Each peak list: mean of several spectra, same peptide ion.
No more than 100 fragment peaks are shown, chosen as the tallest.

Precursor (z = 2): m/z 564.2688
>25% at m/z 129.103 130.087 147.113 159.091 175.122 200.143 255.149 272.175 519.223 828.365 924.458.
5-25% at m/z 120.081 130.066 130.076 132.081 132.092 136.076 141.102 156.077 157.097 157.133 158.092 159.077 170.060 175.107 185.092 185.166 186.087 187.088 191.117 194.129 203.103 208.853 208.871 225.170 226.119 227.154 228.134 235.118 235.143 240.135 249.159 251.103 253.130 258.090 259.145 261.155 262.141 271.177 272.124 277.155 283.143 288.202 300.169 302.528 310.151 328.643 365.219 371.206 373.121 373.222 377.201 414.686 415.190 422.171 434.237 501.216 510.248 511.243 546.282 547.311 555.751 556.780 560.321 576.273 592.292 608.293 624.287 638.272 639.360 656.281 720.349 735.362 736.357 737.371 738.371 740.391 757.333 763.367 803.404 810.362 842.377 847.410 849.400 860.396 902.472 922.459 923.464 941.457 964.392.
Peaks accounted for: 147.113: y1 +K | 262.141: y2 +D | 422.171: y3 +C[Carbamidomethyl] | 519.223: y4 +P | 656.281: y5 +H | 328.643: y5 2+ | 757.333: y6 +T | 828.365: y7 +A | 414.686: y7 2+ | 941.457: y8 +L | 300.169: b2 +WL | 371.206: b3 +A | 129.103: y1-H2O | 130.087: y1-NH3 | 501.216: y4-H2O | 638.272: y5-H2O | 810.362: y7-H2O | 272.175: a2 | 555.751: precursor-NH3 2+ | 310.151: internal ATH | 373.121: internal PC[Carbamidomethyl]D | 159.091: imm. W | 415.190: y7 2+ 13C
Peptide: WLATHPC[Carbamidomethyl]DK (99%)
PTMs: carbamidomethylation on C7
Share of listed intensity explained: 39%
Cleavages seen: 8 of 8
Taxon: Escherichia coli
Order not fixed by the main ion series: none

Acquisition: The sample material stems from Escherichia coli. The method of fragmentation was HCD.